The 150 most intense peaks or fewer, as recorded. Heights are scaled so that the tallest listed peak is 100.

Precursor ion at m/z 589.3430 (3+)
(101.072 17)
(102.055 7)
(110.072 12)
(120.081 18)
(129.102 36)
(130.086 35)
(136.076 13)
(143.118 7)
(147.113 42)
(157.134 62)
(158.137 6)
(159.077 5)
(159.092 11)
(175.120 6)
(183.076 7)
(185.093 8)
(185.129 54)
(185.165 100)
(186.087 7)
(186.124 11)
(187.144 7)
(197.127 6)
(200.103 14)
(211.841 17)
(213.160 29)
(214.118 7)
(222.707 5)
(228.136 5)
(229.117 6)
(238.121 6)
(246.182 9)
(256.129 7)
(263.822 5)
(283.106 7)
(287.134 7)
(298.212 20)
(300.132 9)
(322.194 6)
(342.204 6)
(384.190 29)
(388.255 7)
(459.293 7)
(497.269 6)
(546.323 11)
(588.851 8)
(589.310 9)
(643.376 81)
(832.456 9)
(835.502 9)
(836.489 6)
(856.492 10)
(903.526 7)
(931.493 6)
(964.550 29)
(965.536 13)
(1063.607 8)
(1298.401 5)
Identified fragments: 147.11 (y1), 388.26 (y3), 459.29 (y4), 546.32 (y5), 643.38 (y6), 322.19 (y6^2), 856.49 (y8), 185.13 (b2), 298.21 (b3), 129.10 (y1-18), 130.09 (y1-17), 157.13 (a2), 256.13 (internal PSA), 287.13 (internal GQT), 300.13 (internal NGQ), 384.19 (internal PSAQ), 497.27 (internal PSAQI), 101.07 (imm. Q), 158.14 (a2 M+1)
Putative peptide: AILVNGQTLNVPSAQIK - secure
Formula: C78H136N22O24
Share of listed intensity explained: 50%
Backbone bonds with an ion: 8 of 16
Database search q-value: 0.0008

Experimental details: The biological source of the sample is Cupriavidus necator H16. Experimental condition: strain: Re2058/pCB113 (derived from H16); material: promoter pull-down eluate from crude protein extract; medium: mineral salts medium with canola oil and urea; treatment: promoter DNA pull-down. The sample was digested using trypsin. The data come from Q Exactive HF. Peaks come from MaxQuant's processed lists, in which most multiply charged fragments are given as 1+.